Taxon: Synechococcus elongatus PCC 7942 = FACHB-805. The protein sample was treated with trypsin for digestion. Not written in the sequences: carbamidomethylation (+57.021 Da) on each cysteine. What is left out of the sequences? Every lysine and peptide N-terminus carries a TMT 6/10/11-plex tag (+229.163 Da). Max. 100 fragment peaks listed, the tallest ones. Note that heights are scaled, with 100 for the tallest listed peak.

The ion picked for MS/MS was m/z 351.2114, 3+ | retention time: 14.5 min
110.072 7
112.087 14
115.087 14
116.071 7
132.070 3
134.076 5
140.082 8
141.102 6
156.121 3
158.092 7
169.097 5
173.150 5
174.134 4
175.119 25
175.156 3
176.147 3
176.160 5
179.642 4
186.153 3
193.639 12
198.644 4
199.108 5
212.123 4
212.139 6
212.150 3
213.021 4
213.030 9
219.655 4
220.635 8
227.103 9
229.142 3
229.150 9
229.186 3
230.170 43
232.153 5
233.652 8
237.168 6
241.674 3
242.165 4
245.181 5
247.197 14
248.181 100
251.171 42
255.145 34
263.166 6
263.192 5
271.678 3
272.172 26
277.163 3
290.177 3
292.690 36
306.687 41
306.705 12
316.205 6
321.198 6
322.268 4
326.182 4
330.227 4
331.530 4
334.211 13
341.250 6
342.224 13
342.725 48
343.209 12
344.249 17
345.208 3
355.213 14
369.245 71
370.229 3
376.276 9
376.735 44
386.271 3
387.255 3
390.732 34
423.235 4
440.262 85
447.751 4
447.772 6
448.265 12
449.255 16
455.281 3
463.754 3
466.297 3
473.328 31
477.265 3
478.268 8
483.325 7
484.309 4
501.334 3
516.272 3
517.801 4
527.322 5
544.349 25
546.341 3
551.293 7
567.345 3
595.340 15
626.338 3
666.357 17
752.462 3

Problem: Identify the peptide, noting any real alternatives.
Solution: RPEPAPR
How sure: secure

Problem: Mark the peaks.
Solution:
immonium R-NH3	112.087
y1-NH3	158.092
y1	175.119
b1++	193.639
y4-NH3++	212.123
y4++	220.635
intact tag	230.170
b2-NH3++	233.652
b2++	242.165
y2-NH3	255.145
y2	272.172
b3++	306.687
y3-NH3	326.182
y3	343.209
prec-H2O+++	345.208
b4++	355.213
b1	386.271
b5++	390.732
y4-NH3	423.235
y4	440.262
b2-NH3	466.297
b2	483.325
y5-H2O	551.293
b3-NH3	595.340
y6	666.357